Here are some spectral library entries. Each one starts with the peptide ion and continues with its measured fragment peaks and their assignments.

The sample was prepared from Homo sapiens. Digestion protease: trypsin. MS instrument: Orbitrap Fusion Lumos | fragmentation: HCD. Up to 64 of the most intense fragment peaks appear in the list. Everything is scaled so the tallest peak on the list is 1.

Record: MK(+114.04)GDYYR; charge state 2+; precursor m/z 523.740
peak_mz=102.94 h=0.05;
peak_mz=104.05 h=0.09 label=imm(M);
peak_mz=104.46 h=0.05;
peak_mz=117.04 h=0.06;
peak_mz=118.39 h=0.06;
peak_mz=129.10 h=0.09;
peak_mz=147.96 h=0.13;
peak_mz=162.36 h=0.07;
peak_mz=163.19 h=0.08;
peak_mz=178.21 h=0.42;
peak_mz=178.23 h=0.18;
peak_mz=253.81 h=0.08;
peak_mz=271.14 h=0.22;
peak_mz=273.57 h=0.08;
peak_mz=279.50 h=0.09;
peak_mz=374.19 h=0.09 label=b2;
peak_mz=429.71 h=0.09;
peak_mz=458.22 h=0.12 label=y6++;
peak_mz=458.71 h=0.11;
peak_mz=495.23 h=0.11;
peak_mz=501.25 h=0.25 label=y3;
peak_mz=506.26 h=0.10;
peak_mz=673.30 h=1.00 label=y5;
peak_mz=915.44 h=0.18 label=y6
Match confidence: 95%